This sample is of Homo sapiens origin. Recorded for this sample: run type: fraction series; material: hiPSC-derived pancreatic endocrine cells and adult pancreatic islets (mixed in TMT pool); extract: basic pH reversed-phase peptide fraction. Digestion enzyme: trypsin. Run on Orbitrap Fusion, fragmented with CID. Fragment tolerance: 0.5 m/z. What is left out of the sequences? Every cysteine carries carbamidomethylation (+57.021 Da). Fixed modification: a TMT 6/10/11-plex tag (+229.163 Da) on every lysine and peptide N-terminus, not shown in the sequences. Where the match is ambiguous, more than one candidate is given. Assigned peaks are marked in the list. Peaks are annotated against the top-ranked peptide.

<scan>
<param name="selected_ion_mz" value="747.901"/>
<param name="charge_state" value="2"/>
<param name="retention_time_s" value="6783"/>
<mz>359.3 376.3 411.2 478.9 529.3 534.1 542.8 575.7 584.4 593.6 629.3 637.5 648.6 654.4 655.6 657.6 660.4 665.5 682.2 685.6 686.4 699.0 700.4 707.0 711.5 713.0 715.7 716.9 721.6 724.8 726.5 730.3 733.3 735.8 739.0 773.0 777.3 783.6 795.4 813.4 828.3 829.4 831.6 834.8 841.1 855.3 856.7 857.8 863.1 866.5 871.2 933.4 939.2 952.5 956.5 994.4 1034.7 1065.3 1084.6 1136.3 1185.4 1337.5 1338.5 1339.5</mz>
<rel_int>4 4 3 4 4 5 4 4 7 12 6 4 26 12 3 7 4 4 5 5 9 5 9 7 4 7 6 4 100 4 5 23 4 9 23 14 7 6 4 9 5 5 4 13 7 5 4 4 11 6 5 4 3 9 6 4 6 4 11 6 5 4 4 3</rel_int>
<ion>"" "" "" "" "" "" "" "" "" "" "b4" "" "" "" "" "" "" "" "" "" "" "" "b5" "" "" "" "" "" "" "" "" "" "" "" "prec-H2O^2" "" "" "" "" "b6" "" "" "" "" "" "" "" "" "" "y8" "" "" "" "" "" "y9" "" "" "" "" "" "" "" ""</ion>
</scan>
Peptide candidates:
* EAAQAIFASMAR (strong, 90%)
PTMs: only the fixed ones
Intensity explained: 11%
Bond coverage: 4 of 11
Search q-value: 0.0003
Source protein: Vang-like protein 2 (VANGL2, Q9ULK5)
Position in protein: 389-400
Organism: Homo sapiens
Order taken from the database: E1-A3, F7-R12